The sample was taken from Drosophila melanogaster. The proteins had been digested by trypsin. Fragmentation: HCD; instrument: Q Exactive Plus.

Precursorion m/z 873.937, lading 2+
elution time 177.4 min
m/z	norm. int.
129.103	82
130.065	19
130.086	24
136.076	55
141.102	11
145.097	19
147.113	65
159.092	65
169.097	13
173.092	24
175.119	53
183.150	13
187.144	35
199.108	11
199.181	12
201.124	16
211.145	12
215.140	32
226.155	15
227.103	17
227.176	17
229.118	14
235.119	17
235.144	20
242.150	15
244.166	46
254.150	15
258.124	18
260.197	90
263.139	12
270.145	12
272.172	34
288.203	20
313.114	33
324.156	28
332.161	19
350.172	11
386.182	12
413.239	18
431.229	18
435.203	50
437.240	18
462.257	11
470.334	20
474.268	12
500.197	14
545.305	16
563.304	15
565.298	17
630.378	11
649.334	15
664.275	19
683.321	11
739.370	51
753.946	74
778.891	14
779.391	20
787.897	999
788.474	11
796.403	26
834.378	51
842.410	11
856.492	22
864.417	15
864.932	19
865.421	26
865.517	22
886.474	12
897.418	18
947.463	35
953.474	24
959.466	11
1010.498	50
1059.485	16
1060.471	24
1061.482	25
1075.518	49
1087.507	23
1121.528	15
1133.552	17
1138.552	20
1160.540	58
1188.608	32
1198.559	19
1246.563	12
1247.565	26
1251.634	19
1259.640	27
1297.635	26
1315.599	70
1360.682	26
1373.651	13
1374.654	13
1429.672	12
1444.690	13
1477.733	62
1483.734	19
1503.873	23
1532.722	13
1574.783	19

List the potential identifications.
  TAPPELQGGWFTSDLK, probability 99%

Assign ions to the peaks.
129.103,y1-H2O
130.086,y1-NH3
141.102,int(AP-CO)
145.097,a2
147.113,y1
159.092,W immonium
169.097,int(AP)
173.092,b2
199.108,int(PE-CO)
201.124,int(DL-CO)
227.103,int(PE)
229.118,int(DL)
242.150,a3
260.197,y2
270.145,b3
324.156,int(PPE)
435.203,int(WFT)
437.240,int(PPEL)
462.257,y4
563.304,y5
565.298,int(PPELQ)
739.370,y13++
778.891,y14-H2O++
779.391,y14-NH3++
787.897,y14++
864.932,p-H2O++
865.421,p-NH3++
953.474,y8
1010.498,y9
1121.528,y10-NH3
1138.552,y10
1251.634,y11
1477.733,y13
1574.783,y14

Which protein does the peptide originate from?
Protein dispatched (disp, Q9VNJ5), residues 936 to 951.

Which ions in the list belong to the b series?
b2 and b3.

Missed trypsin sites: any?
No missed sites.

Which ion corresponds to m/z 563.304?
m/z 563.304 is due to y5, that is, the last 5 residues (TSDLK), charge 1+.